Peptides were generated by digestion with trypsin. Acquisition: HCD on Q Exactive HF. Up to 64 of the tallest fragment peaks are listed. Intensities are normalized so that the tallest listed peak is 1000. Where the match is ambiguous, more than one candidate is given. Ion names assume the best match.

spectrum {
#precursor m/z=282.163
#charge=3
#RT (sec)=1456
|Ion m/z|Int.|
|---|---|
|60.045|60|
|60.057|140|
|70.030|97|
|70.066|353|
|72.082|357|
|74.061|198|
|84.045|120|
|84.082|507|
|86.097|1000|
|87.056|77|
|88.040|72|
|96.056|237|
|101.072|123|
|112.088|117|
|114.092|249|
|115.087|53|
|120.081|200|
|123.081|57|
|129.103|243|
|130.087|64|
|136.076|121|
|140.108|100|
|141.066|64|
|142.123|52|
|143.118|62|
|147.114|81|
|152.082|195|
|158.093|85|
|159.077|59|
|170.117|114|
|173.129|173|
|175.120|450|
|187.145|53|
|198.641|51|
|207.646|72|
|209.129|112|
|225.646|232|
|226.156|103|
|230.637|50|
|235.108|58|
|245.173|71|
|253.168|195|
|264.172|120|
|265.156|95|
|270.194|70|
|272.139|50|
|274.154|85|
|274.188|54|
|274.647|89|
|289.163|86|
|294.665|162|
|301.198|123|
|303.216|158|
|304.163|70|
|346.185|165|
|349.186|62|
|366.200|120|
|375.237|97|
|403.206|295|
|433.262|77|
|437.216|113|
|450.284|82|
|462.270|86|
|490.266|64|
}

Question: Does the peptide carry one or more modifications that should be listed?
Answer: No, none.

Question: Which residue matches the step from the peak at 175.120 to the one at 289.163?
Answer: The match is asparagine (N): gap 114.043, residue mass 114.043.

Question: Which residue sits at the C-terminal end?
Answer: R, arginine.

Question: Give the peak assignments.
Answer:
- 175.120: y1 +R
- 289.163: y2 +N
- 346.185: y3 +G
- 403.206: y4 +G
- 366.200: y7++ +RAT
- 270.194: b2 +LR
- 158.093: y1-NH3
- 272.139: y2-NH3
- 253.168: b2-NH3
- 74.061: imm(T)
- 86.097: imm(L/I)
- 87.056: imm(N)
- 112.088: imm(R-NH3)

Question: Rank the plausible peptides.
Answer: LRATGGNR
Match probability: 0.99